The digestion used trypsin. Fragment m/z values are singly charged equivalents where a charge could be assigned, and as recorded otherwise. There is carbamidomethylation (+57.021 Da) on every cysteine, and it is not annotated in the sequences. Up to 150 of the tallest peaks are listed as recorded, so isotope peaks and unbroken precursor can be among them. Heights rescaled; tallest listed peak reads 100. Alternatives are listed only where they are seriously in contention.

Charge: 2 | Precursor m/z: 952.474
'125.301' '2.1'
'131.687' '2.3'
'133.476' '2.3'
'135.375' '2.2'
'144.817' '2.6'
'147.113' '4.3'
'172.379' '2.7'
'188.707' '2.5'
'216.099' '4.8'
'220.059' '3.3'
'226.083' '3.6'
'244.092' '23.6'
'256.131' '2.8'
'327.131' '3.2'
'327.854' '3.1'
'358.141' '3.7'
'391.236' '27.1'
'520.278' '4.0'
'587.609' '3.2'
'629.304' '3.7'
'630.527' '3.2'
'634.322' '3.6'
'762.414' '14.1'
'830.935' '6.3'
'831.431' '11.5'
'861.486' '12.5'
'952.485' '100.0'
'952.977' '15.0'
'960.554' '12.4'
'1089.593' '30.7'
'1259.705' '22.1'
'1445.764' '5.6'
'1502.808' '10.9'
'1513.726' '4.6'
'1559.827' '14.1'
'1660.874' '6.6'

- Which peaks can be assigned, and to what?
  * 147.113 = y1
* 216.099 = a2
* 226.083 = b2-H2O
* 244.092 = b2
* 327.131 = b3-H2O
* 391.236 = y3
* 520.278 = y4
* 634.322 = y5
* 762.414 = y6
* 830.935 = y16 2+
* 831.431 = y16 2+ iso1
* 861.486 = y7
* 960.554 = y8
* 1089.593 = y9
* 1259.705 = y11
* 1445.764 = y13
* 1502.808 = y14
* 1513.726 = b15
* 1559.827 = y15
* 1660.874 = y16

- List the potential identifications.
  * NETGGGEGIEVVKNEPFK	99%

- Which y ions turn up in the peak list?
  y1, y3, y4, y5, y6, y7, y8, y9, y11, y13, y14, y15 and y16.

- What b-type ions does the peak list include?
  b2 and b15.